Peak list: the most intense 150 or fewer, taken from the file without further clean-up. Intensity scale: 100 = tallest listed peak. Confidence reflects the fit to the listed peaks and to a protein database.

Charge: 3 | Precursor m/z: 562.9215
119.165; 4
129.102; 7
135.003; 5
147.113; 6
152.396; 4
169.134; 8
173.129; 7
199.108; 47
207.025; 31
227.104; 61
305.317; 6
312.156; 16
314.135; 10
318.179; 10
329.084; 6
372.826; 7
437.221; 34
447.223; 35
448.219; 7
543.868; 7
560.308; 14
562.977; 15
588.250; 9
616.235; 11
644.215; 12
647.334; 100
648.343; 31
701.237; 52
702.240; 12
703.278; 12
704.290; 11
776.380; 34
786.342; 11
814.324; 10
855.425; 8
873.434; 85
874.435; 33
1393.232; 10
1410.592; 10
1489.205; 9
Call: [Carbamyl]-Q[Deamidated]PVDC[Carbamidomethyl]GIPESIENGK
Certainty: fair
Other contenders: [Carbamyl]-QPVDC[Carbamidomethyl]GIPESIENGK at M+1 - speculative
Either deamidation, or the instrument picked a heavier isotope.
Peak identities, taking the likeliest candidate:
y1-H2O: 129.102
y1: 147.113
int. PE-CO: 199.108
int. PE: 227.104
int. PVD: 312.156
int. PES: 314.135
y3: 318.179
y8++: 437.221
y4: 447.223
y5: 560.308
y6: 647.334
y6 isotope: 648.343
y7: 776.380
a7: 786.342
b7: 814.324
y8-H2O: 855.425
y8: 873.434
y8 isotope: 874.435

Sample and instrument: The sample under study is from Homo sapiens. How were the ions fragmented? By HCD.